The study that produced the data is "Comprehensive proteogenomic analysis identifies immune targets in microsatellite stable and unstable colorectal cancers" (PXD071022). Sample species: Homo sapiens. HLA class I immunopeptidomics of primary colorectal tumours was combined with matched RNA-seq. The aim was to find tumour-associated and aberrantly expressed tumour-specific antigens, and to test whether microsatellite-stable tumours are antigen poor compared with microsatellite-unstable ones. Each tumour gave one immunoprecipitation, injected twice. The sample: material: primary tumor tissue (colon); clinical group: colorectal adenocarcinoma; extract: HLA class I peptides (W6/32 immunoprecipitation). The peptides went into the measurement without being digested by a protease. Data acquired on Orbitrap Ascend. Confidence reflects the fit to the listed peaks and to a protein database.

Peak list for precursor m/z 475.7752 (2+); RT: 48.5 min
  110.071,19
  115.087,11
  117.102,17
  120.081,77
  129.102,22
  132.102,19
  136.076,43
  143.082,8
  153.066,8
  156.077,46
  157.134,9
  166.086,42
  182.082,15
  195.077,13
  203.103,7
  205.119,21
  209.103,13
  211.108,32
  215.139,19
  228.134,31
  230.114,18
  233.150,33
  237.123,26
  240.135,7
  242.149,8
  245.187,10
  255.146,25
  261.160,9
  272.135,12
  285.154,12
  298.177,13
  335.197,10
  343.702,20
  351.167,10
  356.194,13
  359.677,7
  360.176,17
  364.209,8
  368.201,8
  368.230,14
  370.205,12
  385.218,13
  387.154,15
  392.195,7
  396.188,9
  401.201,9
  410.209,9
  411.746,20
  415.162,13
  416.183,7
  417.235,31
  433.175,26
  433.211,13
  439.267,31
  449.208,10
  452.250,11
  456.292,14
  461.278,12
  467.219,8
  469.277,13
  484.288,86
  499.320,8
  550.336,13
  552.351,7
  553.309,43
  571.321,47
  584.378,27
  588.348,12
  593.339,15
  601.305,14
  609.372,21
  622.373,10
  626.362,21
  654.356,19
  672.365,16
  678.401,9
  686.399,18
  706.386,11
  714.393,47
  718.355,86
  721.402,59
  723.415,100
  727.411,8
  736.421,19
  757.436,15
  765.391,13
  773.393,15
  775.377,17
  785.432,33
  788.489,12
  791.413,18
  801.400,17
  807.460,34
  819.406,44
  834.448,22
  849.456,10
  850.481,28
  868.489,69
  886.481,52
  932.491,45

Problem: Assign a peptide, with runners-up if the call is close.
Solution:
- VQNGIALVH (very strong, 99%)

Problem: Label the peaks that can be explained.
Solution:
imm(H) 110.07
y1 156.08
b2-NH3 211.11
b2 228.13
y2 255.15
y3 368.23
y4 439.27
y5 552.35
y6 609.37
y7-NH3 706.39
y7 723.42
y8-NH3 834.45

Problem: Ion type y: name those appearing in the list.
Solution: y1, y2, y3, y4, y5, y6 and y7.